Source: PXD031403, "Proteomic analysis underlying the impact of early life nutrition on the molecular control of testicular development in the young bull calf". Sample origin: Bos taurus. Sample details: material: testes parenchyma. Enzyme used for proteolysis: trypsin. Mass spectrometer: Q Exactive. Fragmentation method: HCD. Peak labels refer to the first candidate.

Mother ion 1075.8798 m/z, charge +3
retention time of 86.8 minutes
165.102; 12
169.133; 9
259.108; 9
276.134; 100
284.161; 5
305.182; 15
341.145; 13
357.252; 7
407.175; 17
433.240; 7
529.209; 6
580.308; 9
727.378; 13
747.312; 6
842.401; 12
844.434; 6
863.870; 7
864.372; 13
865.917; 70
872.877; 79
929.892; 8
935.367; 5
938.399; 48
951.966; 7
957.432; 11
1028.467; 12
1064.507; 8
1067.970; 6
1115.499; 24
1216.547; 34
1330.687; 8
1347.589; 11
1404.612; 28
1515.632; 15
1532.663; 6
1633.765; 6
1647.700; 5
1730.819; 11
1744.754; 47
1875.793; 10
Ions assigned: 357.252 is y3; 1330.687 is y12; 951.966 is y17^2; 1064.507 is y19^2
Possible peptides: {"VTGVQLLQTSAPQPISC[+57.0215]DPSTMTHGYVPIK": "low"}
Observed mass: 3224.618 Da